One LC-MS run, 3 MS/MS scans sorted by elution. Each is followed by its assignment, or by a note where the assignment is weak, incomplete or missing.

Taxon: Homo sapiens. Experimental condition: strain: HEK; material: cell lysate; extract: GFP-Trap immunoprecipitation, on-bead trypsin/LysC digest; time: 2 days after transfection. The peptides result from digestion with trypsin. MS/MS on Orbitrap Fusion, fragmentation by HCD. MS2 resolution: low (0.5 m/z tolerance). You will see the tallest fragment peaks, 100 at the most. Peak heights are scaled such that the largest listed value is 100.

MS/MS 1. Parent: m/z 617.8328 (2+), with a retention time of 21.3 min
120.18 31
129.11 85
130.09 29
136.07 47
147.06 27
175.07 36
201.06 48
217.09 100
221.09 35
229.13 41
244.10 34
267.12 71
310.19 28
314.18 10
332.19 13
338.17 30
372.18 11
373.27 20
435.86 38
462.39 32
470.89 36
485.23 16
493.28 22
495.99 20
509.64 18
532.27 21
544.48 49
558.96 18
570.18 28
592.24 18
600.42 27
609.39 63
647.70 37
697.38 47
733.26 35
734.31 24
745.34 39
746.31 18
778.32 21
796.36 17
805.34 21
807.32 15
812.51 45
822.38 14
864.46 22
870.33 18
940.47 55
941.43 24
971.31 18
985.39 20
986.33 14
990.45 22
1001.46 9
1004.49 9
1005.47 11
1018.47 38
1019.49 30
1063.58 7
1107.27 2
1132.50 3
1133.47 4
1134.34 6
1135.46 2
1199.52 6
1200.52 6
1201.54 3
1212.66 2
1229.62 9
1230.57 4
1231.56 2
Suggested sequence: FFQDKRPVPT
P(correct): 95%
Intensity explained: 30%; Neutral mass: 1233.651 Da
Labelled peaks: 217.09: y2 | 267.12: a2 | 470.89: y8++ | 544.48: y9++ | 697.38: y6 | 805.34: b6-NH3 | 812.51: y7 | 822.38: b6 | 940.47: y8 | 941.43: y8 iso1 | 1001.46: b8-NH3 | 1018.47: b8 | 1019.49: b8 iso1

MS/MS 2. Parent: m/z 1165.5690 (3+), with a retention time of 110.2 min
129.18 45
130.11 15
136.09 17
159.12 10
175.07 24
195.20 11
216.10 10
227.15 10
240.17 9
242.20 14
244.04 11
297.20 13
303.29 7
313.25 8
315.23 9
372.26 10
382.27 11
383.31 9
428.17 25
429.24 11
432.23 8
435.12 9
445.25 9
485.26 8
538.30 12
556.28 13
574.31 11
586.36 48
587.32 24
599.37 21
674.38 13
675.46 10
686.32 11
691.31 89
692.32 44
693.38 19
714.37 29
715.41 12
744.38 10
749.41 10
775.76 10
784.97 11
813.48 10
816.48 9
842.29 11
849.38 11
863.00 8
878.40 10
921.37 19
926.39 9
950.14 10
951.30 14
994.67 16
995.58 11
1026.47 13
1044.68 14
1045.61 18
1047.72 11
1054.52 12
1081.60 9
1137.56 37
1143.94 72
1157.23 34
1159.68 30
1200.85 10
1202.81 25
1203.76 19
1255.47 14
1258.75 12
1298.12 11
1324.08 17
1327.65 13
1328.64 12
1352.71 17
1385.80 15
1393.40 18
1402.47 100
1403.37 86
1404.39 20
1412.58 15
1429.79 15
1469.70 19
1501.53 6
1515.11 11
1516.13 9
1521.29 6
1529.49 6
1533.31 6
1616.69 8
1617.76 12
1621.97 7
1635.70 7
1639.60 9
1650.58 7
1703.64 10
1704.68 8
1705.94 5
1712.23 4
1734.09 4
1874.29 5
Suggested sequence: no reliable match
Neutral mass: 3493.685 Da

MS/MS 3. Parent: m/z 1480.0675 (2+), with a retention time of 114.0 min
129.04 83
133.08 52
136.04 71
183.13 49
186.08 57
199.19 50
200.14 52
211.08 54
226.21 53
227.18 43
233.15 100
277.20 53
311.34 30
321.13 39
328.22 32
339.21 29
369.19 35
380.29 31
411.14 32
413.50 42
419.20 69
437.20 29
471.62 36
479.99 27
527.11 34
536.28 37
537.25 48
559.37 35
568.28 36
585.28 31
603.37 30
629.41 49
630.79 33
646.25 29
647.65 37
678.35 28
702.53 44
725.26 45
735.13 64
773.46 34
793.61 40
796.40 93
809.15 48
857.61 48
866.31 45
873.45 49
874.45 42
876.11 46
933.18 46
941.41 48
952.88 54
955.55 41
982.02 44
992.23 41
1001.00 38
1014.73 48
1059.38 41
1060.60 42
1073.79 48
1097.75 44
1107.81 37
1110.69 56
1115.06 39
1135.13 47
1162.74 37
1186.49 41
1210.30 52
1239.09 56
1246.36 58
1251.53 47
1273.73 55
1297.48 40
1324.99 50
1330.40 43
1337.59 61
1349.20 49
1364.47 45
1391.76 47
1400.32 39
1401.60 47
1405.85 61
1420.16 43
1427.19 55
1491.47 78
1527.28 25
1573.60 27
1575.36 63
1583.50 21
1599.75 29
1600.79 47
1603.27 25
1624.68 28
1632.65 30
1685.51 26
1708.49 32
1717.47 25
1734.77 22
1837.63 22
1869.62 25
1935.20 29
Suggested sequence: no peptide assigned
Neutral mass: 2958.120 Da